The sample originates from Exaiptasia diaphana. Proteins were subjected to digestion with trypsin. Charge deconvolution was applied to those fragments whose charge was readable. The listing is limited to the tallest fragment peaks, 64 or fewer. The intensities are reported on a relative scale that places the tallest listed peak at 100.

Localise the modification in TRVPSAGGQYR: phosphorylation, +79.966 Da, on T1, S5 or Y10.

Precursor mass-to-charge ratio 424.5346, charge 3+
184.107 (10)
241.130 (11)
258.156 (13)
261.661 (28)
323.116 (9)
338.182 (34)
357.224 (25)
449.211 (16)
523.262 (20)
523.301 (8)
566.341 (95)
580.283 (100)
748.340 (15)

It is S5, and not T1, that fits b(2) at 258.156 and b(3) at 357.224. What is seen for y(2) at 338.182, y(4) at 523.262 and y(5) at 580.283 fits S5 and does not fit Y10. The modification lies on S5, hence TRVPS(ph)AGGQYR.

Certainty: almost certain, 99%
Labelled peaks:
580.283: y(5)
338.182: y(2)
357.224: b(3)
523.262: y(4)
449.211: y(3)-NH3
258.156: b(2)
241.130: b(2)-NH3
523.301: b(5)-H3PO4